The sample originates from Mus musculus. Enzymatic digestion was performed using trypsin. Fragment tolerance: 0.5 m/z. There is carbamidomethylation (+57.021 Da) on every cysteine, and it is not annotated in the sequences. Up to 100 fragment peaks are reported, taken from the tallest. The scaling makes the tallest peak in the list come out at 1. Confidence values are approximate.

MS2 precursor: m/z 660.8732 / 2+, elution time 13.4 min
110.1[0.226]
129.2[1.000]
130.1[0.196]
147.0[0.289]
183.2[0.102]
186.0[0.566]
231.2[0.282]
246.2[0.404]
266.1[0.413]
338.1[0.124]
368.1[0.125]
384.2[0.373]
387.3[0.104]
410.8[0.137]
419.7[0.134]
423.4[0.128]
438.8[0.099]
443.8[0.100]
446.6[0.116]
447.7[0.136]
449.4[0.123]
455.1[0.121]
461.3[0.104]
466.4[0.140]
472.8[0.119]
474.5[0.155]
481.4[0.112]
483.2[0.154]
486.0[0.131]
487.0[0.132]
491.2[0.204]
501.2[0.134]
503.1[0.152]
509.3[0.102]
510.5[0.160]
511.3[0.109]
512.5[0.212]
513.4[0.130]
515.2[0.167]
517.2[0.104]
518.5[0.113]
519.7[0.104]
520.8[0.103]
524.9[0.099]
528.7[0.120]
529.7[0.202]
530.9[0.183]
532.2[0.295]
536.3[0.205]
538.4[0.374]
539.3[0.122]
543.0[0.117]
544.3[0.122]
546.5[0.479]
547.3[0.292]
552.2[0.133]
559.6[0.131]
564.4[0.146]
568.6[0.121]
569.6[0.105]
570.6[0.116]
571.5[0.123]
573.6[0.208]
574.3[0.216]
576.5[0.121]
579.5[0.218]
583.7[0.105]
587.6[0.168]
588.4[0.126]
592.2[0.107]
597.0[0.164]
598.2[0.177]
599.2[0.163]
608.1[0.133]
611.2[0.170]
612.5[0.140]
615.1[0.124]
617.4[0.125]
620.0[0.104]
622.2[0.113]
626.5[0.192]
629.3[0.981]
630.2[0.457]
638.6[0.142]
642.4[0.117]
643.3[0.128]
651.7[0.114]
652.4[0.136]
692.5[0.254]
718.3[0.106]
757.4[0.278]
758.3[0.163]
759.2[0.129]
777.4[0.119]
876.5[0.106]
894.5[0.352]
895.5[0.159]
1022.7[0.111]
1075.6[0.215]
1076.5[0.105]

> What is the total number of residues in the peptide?
A total of 13 residues.

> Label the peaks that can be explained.
129.2 y1-18 | 629.3 y7 | 186.0 b2 | 546.5 b5-18 | 630.2 y7 13C | 246.2 y2 | 538.4 b11^2+ | 894.5 y9 | 532.2 y6 | 147.0 y1 | 757.4 y8 | 692.5 b6 | 110.1 H immonium | 1075.6 b11 | 536.3 a5 | 758.3 y8 13C | 895.5 y9 13C | 564.4 b5 | 1022.7 y10 | 1076.5 b11 13C

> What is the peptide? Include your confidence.
#1 ANIKHKPGGGDVK: 99%